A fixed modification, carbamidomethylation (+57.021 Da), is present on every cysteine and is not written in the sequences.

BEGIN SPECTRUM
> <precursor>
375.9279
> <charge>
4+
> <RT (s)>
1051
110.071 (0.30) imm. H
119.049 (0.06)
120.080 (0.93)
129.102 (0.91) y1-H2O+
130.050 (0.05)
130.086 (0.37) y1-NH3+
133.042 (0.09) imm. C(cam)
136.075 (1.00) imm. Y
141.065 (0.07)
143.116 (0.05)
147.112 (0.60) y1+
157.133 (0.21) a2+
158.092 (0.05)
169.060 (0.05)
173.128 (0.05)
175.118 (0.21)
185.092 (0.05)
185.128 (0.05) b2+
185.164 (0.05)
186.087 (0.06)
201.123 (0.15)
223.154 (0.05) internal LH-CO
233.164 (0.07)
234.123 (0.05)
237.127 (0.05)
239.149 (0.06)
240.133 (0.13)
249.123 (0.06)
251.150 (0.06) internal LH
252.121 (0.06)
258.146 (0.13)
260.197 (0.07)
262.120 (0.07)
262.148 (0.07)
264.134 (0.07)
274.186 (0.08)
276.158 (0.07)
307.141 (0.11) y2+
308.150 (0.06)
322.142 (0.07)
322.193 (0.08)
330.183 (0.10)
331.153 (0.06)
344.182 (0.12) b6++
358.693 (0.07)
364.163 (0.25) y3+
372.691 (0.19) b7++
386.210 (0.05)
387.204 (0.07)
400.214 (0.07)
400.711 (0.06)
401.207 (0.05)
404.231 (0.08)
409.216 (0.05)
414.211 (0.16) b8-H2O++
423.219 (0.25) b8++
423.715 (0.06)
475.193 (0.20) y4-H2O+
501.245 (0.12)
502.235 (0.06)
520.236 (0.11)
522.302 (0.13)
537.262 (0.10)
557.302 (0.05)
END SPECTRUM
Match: ALHLDHGTYEGCK, 99%
Chemical formula: C64H97N19O21S
Monoisotopic mass: 1499.6827 Da
Precursor error: -0.1 ppm
Bond coverage: 7 of 12
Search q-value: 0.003
Precursor neutral mass: 1499.682 Da
Stretches of unproven order: A1-L2, H3-H6, Y9-E10

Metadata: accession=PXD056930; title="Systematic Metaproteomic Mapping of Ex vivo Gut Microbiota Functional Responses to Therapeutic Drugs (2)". The study tests how 312 therapeutic compounds affect the metaproteomes of six ex vivo cultured human gut microbiota, looking at functional redundancy and antimicrobial resistance proteins. This deposit holds two label-free runs from the drug-screen plates. Sample conditions: organism: human gut metagenome; material: feces (ex vivo cultured gut microbiota). Protein cleavage by trypsin. These are HCD spectra acquired on Orbitrap Exploris 480.